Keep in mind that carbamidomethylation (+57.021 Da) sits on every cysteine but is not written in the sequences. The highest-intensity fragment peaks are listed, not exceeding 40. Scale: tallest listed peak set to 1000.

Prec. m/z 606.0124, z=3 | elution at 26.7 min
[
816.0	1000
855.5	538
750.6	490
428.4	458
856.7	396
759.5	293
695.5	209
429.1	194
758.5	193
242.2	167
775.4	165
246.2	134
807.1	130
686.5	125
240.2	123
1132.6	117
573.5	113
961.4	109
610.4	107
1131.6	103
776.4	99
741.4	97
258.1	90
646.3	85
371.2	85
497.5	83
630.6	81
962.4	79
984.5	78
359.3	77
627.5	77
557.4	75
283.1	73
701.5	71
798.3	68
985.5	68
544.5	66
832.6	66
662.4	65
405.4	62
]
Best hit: SVLQEKFEPGQTLIVK (confident)
Explained intensity: 34%
From protein: 32 kDa beta-galactoside-binding lectin (lec-1, P36573)
Residues: 15-30
Observed mass: 1815.015 Da
Residues the ladder does not order: S1-E5, T12-L13, V15-K16
Peaks accounted for: [(246.2, "y2"), (359.3, "y3"), (428.4, "y8^2+ or b4"), (557.4, "b5"), (573.5, "y5"), (630.6, "y11^2+"), (701.5, "y6"), (741.4, "y7-NH3"), (758.5, "y7"), (832.6, "b7"), (855.5, "y8"), (961.4, "b8"), (962.4, "b8 13C"), (984.5, "y9"), (1131.6, "y10")]

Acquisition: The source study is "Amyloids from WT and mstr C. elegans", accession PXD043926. Sample: Caenorhabditis elegans. The study profiles the amyloid proteome of Caenorhabditis elegans, comparing wild-type (N2) worms with an mstr strain. Amyloids were enriched from young adult worms and analysed by bottom-up proteomics. Recorded for this sample: strain: N2; genotype: wild type; material: whole worms; time: young adult; extract: amyloid enrichment (water-recovered, NaCl-precipitated insoluble fraction). Digestion of the proteins employed trypsin. These are HCD spectra acquired on Orbitrap Fusion Lumos. The fragment scans are low resolution (about ±0.5 m/z).